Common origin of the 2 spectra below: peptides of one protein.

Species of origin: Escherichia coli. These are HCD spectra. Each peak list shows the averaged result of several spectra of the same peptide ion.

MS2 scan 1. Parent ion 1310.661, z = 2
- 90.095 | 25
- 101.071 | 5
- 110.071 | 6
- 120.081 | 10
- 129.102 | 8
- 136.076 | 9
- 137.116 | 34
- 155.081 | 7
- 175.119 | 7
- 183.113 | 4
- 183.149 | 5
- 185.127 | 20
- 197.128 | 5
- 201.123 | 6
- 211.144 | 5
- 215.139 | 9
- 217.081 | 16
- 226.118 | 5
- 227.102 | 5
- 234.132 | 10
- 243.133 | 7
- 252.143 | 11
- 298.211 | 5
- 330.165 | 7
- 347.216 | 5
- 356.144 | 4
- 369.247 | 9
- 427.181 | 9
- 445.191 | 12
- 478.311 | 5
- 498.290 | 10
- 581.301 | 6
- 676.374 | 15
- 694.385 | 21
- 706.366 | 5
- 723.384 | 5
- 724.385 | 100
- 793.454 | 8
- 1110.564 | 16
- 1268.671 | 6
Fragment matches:
185.127 y1
197.128 TI-H2O internal
215.139 TI internal
217.081 b2
227.102 PE internal
243.133 IE internal
252.143 DK[Label:13C(6)15N(2)] internal
298.211 y2
330.165 b3
356.144 PEE internal
369.247 y3
427.181 b4-H2O
445.191 b4
478.311 LDK[Label:13C(6)15N(2)]L internal
498.290 y4
581.301 b5
676.374 b6-H2O
694.385 b6
724.385 y6
793.454 b7
1110.564 y10
Top candidate: TDLDK[Label:13C(6)15N(2)]LVIEMETNGTIDPEEAIR[Label:13C(6)15N(4)]
How sure: 0.99

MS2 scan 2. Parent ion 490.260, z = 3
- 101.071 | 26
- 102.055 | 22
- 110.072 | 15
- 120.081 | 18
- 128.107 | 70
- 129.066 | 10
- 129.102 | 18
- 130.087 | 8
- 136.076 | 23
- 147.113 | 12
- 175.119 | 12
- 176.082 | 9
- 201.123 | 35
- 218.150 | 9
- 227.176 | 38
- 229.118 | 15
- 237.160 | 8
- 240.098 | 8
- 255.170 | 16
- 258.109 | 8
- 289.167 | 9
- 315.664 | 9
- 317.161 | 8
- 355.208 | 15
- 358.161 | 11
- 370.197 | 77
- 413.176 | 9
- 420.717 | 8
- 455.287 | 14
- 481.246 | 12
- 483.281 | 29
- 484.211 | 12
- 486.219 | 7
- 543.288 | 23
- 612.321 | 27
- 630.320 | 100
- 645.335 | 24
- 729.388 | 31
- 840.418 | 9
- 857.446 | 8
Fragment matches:
101.071 imm. Q
102.055 imm. E
110.072 imm. H
128.107 a1
129.102 y1-H2O
130.087 y1-NH3
147.113 y1
201.123 y2-NH3
218.150 y2
227.176 a2
229.118 DI internal
237.160 b2-H2O
240.098 EQ-H2O internal
255.170 b2
258.109 EQ internal
315.664 y6(2+)
355.208 y3
358.161 DIE internal
370.197 b3
413.176 SSTH internal
420.717 y8-NH3(2+)
455.287 a4
483.281 b4
486.219 DIEQ internal
543.288 y5
612.321 b5
630.320 y6
729.388 y7
840.418 y8-NH3
857.446 y8
Top candidate: [Acetyl]-LVDIEQVSSTHAK
How sure: 0.99

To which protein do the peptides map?
DNA-directed RNA polymerase subunit alpha (rpoA, P0A7Z4).

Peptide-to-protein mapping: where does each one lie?
LVDIEQVSSTHAK (13-25), TDLDKLVIEMETNGTIDPEEAIR (196-218).

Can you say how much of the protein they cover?
Coverage = 36/329 residues = 11%.